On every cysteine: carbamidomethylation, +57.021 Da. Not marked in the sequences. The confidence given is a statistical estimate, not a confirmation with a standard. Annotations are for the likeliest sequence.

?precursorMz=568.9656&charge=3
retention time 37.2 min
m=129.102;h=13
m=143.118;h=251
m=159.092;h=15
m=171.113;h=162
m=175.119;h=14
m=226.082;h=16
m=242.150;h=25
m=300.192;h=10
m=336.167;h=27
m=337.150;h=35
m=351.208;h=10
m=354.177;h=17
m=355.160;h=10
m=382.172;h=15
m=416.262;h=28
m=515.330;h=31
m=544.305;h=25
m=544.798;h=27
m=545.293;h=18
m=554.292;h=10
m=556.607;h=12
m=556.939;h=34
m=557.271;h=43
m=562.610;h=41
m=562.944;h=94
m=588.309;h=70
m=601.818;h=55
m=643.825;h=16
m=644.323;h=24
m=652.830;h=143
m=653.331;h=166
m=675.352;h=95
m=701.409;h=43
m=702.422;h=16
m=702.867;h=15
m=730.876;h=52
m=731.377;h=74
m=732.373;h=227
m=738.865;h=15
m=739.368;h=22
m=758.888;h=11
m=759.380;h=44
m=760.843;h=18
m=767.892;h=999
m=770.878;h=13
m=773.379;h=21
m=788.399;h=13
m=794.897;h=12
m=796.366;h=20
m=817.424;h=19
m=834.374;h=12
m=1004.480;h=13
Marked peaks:
143.118  a2
159.092  immonium W
171.113  b2
175.119  y1
242.150  b3
351.208  y5^2
416.262  y3
515.330  y4
544.305  y8^2
601.818  y9^2
675.352  y10^2
701.409  y5
732.373  y11^2
758.888  y12-H2O^2
759.380  y12-NH3^2
767.892  y12^2
817.424  y13^2
1004.480  b9
Best match: AVANFDRTEWVQIR [secure, 99%]
Modified residues: none
Molecular formula: C76H117N23O22
Precursor error: +0.4 ppm
Bond coverage: 10 of 13
Neutral mass: 1703.875 Da
Residues whose order the peaks leave open: R7-E9, Q12-I13

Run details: Recorded for this sample: run type: standard. Fragmentation was carried out by HCD. No biological sample was used; the peptides were synthesised.